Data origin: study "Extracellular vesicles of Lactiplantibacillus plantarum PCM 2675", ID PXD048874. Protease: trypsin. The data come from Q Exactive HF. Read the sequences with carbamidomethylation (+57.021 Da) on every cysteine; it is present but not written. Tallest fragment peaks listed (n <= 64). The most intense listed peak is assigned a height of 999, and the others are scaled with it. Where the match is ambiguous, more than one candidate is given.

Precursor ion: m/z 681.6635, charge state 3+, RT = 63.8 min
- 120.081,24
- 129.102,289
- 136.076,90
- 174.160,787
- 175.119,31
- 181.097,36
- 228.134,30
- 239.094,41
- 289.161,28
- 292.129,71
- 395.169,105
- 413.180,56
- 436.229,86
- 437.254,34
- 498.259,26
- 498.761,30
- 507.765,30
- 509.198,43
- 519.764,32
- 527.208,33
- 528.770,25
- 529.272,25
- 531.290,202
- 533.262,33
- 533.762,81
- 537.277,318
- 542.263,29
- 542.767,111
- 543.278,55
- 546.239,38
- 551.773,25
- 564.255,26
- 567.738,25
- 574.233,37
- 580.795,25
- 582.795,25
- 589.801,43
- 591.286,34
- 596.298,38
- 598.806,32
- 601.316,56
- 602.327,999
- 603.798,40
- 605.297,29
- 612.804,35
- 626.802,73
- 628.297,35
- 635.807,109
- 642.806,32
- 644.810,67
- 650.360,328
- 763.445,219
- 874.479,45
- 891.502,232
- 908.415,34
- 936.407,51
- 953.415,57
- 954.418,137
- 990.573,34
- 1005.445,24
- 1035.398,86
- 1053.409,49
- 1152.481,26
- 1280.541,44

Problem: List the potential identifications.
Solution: YQN[+0.9840]GASAGTDSVQLITFNR, 0.85

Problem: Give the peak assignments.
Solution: 175.12 y1+ | 289.16 y2+ | 436.23 y3+ | 537.28 y4+ | 650.36 y5+ | 763.45 y6+ | 891.50 y7+ | 990.57 y8+ | 292.13 b2+ | 1053.41 b11+ | 1152.48 b12+ | 1280.54 b13+ | 874.48 y7-NH3+ | 437.25 y7-H2O++ | 1035.40 b11-H2O+ | 120.08 F immonium | 136.08 Y immonium

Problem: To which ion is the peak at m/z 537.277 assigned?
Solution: The peak at m/z 537.277 comes from y4+, that is, the last 4 residues (TFNR), charge 1+.